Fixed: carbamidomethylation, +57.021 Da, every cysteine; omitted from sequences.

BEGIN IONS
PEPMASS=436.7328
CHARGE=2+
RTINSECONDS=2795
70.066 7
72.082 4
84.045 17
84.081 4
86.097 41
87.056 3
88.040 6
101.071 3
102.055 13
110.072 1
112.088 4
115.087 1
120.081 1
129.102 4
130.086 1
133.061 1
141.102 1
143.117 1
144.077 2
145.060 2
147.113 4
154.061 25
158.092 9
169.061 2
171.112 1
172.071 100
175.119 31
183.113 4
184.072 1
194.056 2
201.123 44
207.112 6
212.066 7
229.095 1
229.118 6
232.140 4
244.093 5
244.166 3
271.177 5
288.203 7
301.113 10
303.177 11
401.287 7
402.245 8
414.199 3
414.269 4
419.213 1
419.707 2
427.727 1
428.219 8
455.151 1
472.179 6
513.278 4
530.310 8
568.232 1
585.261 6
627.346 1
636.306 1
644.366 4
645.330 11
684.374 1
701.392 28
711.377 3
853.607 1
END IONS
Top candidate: GNEVAQVR
How sure: 0.70
Fragment annotation: 72.082 is imm V | 84.045 is imm E-H2O | 87.056 is imm N | 101.071 is imm Q | 102.055 is imm E | 112.088 is imm R-NH3 | 143.117 is VA-CO internal | 144.077 is a2 | 154.061 is b2-H2O | 158.092 is y1-NH3 | 171.112 is VA internal | 172.071 is b2 | 175.119 is y1 | 201.123 is EV-CO internal | 229.118 is EV internal | 244.093 is NE internal | 301.113 is b3 | 402.245 is y3 | 414.199 is NEVA internal | 427.727 is parent-H2O 2+ | 428.219 is parent-NH3 2+ | 701.392 is y6

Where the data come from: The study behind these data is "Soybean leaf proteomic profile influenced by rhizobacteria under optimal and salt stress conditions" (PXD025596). Taxon: Glycine max. Sample details: material: leaf; setting: growth chamber, vermiculite; time: 28 days after planting. The digesting enzyme was trypsin. Instrument: Q Exactive HF.